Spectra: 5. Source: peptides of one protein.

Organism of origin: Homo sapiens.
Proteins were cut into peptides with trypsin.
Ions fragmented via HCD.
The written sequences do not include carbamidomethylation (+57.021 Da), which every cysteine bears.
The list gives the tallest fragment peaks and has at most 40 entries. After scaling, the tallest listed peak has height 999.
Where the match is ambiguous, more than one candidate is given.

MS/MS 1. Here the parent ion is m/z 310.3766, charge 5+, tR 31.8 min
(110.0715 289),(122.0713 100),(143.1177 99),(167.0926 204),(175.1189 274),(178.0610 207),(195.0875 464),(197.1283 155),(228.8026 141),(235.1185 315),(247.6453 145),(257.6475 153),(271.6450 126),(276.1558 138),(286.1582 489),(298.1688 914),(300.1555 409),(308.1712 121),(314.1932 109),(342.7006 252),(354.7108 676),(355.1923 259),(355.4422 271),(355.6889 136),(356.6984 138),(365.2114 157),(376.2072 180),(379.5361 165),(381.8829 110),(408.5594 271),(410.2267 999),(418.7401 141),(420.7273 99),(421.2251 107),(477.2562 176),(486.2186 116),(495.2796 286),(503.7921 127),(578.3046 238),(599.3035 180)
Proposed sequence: IGHPHGLQITYRR
Estimated probability: 99%
Matched peaks: imm H at 110.0715, a2 at 143.1177, int. GH-28 at 167.0926, y1 at 175.1189, int. GH at 195.0875, int. HP at 235.1185, y3^2+ at 247.6453, b5^2+ at 271.6450, y4^2+ at 298.1688, b6^2+ at 300.1555, b3 at 308.1712, y2-17 at 314.1932, y5^2+ at 354.7108, b7^2+ at 356.6984, y9^3+ at 381.8829, y6-17^2+ at 410.2267, y6^2+ at 418.7401, b8^2+ at 420.7273, b8^2+ 13C at 421.2251, y3-17 at 477.2562, y8-17^2+ at 495.2796, y8^2+ at 503.7921, y4-17 at 578.3046, b6 at 599.3035

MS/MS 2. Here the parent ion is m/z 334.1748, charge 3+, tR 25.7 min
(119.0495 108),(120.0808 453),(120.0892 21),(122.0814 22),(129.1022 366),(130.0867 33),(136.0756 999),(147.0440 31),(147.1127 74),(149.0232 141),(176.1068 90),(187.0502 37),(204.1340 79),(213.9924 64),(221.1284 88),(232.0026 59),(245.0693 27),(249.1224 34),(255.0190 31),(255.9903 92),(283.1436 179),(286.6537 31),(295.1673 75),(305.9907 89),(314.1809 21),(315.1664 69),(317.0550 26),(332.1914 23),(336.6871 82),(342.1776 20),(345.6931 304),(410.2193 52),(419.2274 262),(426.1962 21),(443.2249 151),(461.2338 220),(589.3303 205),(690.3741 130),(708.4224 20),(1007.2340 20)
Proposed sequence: YFTKEQGK
Estimated probability: 99%
Matched peaks: imm F at 120.0808, y1-18 at 129.1022, y1-17 at 130.0867, imm Y at 136.0756, y1 at 147.1127, y2 at 204.1340, int. FT-28 at 221.1284, int. FT at 249.1224, a2 at 283.1436, y5-17^2+ at 286.6537, y5^2+ at 295.1673, y3-18 at 314.1809, y3-17 at 315.1664, y3 at 332.1914, y6-18^2+ at 336.6871, y6^2+ at 345.6931, y7-18^2+ at 410.2193, y7^2+ at 419.2274, y4-18 at 443.2249, y4 at 461.2338, y5 at 589.3303, y6 at 690.3741

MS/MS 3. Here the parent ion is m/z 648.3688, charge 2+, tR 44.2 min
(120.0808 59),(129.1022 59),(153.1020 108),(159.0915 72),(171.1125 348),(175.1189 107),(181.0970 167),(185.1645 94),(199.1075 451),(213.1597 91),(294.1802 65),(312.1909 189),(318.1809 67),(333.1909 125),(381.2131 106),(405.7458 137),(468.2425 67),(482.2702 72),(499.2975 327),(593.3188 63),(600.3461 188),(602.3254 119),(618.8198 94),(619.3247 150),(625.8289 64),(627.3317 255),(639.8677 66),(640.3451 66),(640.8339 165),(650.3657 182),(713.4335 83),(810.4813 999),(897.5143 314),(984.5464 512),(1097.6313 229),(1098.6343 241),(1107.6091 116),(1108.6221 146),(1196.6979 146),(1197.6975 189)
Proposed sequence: (+42.01)-GVLSSPLTPLNR
Estimated probability: 99%
Matched peaks: a2 at 171.1125, y1 at 175.1189, b2-18 at 181.0970, int. VL-28 at 185.1645, b2 at 199.1075, int. VL at 213.1597, b3-18 at 294.1802, b3 at 312.1909, b4-18 at 381.2131, y7^2+ at 405.7458, b5-18 at 468.2425, y4-17 at 482.2702, y4 at 499.2975, y5 at 600.3461, y6 at 713.4335, y7 at 810.4813, y8 at 897.5143, y9 at 984.5464, y10 at 1097.6313, y10 13C at 1098.6343, y11 at 1196.6979, y11 13C at 1197.6975

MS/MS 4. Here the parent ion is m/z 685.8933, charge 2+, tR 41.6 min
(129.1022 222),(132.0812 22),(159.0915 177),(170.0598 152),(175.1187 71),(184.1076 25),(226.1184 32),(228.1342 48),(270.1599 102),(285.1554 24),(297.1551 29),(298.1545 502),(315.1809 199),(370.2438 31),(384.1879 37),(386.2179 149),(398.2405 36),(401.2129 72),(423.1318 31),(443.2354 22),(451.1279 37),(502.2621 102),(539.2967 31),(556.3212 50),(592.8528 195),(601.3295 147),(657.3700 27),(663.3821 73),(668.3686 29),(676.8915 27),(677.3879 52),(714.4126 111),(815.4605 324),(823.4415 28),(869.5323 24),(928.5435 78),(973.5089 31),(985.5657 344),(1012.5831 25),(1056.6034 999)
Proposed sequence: WKAGLTIVTPER
Estimated probability: 99%
Matched peaks: imm W at 159.0915, y1 at 175.1187, b2-17 at 298.1545, b2 at 315.1809, int. KAGL at 370.2438, y3-17 at 384.1879, b3 at 386.2179, y3 at 401.2129, b4 at 443.2354, y4 at 502.2621, b5-17 at 539.2967, b5 at 556.3212, y11^2+ at 592.8528, y5 at 601.3295, b6 at 657.3700, precursor-18^2+ at 676.8915, y6 at 714.4126, y7 at 815.4605, y8 at 928.5435, y9 at 985.5657, y10 at 1056.6034

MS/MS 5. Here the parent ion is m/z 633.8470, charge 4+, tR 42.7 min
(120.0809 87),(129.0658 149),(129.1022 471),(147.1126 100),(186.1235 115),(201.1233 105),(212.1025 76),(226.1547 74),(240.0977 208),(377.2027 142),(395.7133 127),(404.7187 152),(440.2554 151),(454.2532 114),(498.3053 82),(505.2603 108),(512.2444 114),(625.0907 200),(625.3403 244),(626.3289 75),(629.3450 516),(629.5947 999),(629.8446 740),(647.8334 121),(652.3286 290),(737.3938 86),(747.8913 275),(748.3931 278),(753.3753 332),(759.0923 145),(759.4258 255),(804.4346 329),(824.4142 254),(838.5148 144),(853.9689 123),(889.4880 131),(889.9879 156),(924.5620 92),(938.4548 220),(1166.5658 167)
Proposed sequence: EQGKSPKAVISIKDLNATFQTEK
Estimated probability: 99%
Matched peaks: imm F at 120.0809, y1-18 at 129.1022, y1 at 147.1126, int. GK at 186.1235, int. IS at 201.1233, int. PK at 226.1547, b2-18 at 240.0977, y3 at 377.2027, b8-18^2+ at 404.7187, b9-18^2+ at 454.2532, y4 at 505.2603, b5-18 at 512.2444, precursor-18^4+ at 629.3450, precursor-17^4+ at 629.5947, precursor-17^4+ 13C at 629.8446, y11^2+ at 647.8334, y5 at 652.3286, b7-18 at 737.3938, y13^2+ at 747.8913, y13^2+ 13C at 748.3931, y6 at 753.3753, y21^3+ at 759.0923, y21^3+ 13C at 759.4258, y14^2+ at 804.4346, y7 at 824.4142, y15^2+ at 853.9689, y16^2+ at 889.4880, y16^2+ 13C at 889.9879, y8 at 938.4548, y10 at 1166.5658

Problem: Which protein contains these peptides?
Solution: Arf-GAP with dual PH domain-containing protein 2 (ADAP2, Q9NPF8).

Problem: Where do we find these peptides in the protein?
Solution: YFTKEQGK (165-172), EQGKSPKAVISIKDLNATFQTEK (169-191), IGHPHGLQITYRR (192-204), WKAGLTIVTPER (326-337), GVLSSPLTPLNR (358-369).

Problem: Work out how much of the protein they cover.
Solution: They cover 17% of the protein, 64 of its 381 residues.